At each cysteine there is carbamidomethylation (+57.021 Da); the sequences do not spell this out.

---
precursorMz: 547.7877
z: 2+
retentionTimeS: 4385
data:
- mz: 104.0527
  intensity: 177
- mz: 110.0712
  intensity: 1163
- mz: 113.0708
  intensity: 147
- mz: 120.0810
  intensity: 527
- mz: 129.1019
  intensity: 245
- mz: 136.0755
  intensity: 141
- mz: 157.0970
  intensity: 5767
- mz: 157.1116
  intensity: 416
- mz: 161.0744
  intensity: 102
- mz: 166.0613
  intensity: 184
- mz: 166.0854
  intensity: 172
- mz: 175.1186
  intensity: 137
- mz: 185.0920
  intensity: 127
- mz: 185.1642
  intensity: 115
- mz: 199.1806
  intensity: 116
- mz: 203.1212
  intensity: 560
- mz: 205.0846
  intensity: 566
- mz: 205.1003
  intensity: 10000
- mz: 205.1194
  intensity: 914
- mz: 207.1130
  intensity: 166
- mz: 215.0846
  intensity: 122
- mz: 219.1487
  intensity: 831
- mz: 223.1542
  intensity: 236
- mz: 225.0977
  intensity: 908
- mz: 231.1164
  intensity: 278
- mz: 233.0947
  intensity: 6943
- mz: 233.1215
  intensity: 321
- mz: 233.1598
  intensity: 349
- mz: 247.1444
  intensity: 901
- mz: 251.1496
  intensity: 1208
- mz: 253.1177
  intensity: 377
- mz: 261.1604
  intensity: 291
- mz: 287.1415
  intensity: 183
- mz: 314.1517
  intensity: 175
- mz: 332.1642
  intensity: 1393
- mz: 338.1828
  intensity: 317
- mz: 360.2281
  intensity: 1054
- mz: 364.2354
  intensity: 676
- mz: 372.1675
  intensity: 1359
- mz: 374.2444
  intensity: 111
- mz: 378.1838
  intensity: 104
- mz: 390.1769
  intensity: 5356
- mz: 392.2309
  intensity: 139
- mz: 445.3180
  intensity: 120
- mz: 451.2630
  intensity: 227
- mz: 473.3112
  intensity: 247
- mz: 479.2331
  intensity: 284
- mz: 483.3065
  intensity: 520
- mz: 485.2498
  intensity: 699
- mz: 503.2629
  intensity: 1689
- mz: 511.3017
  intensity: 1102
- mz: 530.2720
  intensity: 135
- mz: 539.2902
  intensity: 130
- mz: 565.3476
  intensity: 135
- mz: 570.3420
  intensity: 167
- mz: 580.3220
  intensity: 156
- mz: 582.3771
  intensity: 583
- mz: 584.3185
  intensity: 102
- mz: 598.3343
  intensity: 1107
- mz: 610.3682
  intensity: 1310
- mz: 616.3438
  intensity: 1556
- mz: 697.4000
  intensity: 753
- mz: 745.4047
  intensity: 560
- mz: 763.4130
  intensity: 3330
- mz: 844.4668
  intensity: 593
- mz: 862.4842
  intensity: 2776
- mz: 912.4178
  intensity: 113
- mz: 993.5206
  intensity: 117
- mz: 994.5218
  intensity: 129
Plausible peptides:
* TMVFIIHSF | 0.99
Explained intensity: 78%
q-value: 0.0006
From protein: Alpha-1-syntrophin (Snta1, Q61234)
Location: 483-491
Taxon: Mus musculus
Peptide ends: one end was not made by the enzyme
Fragment matches: M immonium 104.0527, H immonium 110.0712, F immonium 120.0810, y1 166.0854, int. MV-CO 203.1212, a2 205.1003, b2-H2O 215.0846, int. VF-CO 219.1487, int. IH-CO 223.1542, int. HS 225.0977, int. MV 231.1164, b2 233.0947, int. VF 247.1444, int. IH 251.1496, y2 253.1177, int. FI 261.1604, b3-H2O 314.1517, b3 332.1642, int. IHS 338.1828, int. VFI 360.2281, int. IIH 364.2354, y3-H2O 372.1675, int. FII 374.2444, int. MVF 378.1838, y3 390.1769, int. IIHS 451.2630, int. VFII 473.3112, b4 479.2331, y4-H2O 485.2498, y4 503.2629, int. FIIH 511.3017, y5-H2O 598.3343, y5 616.3438, y6-H2O 745.4047, y6 763.4130, y7-H2O 844.4668, y7 862.4842, y8 993.5206, y8 13C 994.5218

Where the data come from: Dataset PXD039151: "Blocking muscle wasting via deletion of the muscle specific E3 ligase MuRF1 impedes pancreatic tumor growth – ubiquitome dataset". Material from Mus musculus was analysed. Recorded for this sample: material: tibialis anterior muscle (pooled); extract: diGly (K-ε-GG) ubiquitin remnant peptide enrichment. The protein sample was treated with trypsin for digestion. MS/MS on Orbitrap Fusion Lumos, fragmentation by HCD.